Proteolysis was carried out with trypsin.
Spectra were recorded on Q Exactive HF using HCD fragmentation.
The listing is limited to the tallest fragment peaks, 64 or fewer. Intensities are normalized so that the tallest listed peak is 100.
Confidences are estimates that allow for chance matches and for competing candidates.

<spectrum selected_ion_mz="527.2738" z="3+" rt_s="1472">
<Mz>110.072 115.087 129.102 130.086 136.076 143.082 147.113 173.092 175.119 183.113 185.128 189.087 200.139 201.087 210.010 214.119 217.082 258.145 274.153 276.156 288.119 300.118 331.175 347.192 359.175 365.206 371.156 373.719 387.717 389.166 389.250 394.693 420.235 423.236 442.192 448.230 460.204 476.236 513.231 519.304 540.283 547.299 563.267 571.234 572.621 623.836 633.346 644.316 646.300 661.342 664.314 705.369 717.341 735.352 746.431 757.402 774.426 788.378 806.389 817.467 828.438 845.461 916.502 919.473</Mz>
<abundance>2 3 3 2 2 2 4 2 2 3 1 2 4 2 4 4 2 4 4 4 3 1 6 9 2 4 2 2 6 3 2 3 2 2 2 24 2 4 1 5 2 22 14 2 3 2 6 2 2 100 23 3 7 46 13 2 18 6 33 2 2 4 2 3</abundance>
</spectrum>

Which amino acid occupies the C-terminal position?
Lysine, written K.

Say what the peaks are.
y1 +K (147.113); y2 +E (276.156); y3 +A (347.192); y4 +E (476.236); y5 +S (563.267); y6 +T (664.314); y7 +A (735.352); y8 +A (806.389); y9 +I (919.473); b4 (448.230); b5 +V (547.299); b5++ (274.153); b6 +N (661.342); b6++ (331.175); b7 +I (774.426); b7++ (387.717); b8 +A (845.461); b8++ (423.236); b9 +A (916.502); y1-H2O (129.102); y1-NH3 (130.086); y2-H2O (258.145); y6-H2O (646.300); y7-H2O++ (359.175); y8-H2O (788.378); y8-H2O++ (394.693); b6-NH3 (644.316); b7-NH3 (757.402); b8-NH3 (828.438); a4 (420.235); a5 (519.304); a6 (633.346); a7 (746.431); a8 (817.467); internal AA-CO (115.087); internal AA (143.082); internal AT (173.092); internal IA (185.128); internal TS (189.087); internal EA (201.087); internal VN (214.119); internal SE (217.082); internal SEA (288.119); internal ATSE (389.166); imm(Y) (136.076)

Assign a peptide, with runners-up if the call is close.
RYGAVNIAATSEAEK 99%

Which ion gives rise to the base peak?
At m/z 661.342: b6, corresponding to the first 6 residues (RYGAVN), charge 1+.

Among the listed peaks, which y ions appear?
y1, y2, y3, y4, y5, y6, y7, y8 and y9.

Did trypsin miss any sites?
No cut occurred after R1, so the count is 1.

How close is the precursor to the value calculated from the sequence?
The calculated m/z is 527.2740, so the error is -0.4 ppm.